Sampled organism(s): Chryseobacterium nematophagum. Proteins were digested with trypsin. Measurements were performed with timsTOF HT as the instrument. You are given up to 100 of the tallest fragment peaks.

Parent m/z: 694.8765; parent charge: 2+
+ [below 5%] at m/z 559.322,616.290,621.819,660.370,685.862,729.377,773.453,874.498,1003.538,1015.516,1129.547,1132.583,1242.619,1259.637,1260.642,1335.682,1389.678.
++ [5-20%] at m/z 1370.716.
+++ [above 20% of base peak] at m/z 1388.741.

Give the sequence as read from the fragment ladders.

The precursor m/z of 694.8765 at charge 2+ translates to a neutral mass of 1387.738 Da.

y series, reading in from the C-terminus, initial value water plus a proton (19.018):
y 559.322: +540.304 = residues not identified by this step
y 660.370: +101.048 = T
y 773.453: +113.083 = L/I
y 874.498: +101.045 = T
y 1003.538: +129.040 = E
y 1132.583: +129.045 = E
y 1260.642: +128.059 = Q
Step from the last y ion to MH+: 128.10 = K

b-ion series, N-terminus onward, starting at 1.007 (a proton):
b 616.290: +615.283 = residues not identified by this step
b 729.377: +113.087 = L/I
b 1015.516: +286.139 = residues not identified by this step
b 1129.547: +114.031 = N
b 1242.619: +113.072 = L/I
Gap between the last b ion and the whole peptide (MH+, less water): 128.12 = K

b 1015.516 plus y 559.322 differs from the neutral mass plus two protons by 185.09 = perhaps A + N, or G + Q (order unknown)

Reading, N- to C-terminus: KQEETLT[gap 185.09]NLK (unresolved stretches are given as masses). Any L could be I.

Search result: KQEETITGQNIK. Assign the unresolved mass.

The gap of 185.09 is GQ, calculated 185.080.
Peptide mass: 1387.731 Da (calculated).

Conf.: 0.99
Assigned peaks:
1388.741  p
1132.583  y10
660.370  y6
685.862  p-H2O 2+
1260.642  y11
874.498  y8
1003.538  y9
1129.547  b10
621.819  b11 2+
559.322  y5
1242.619  b11
729.377  b6
773.453  y7
1015.516  b9
616.290  b5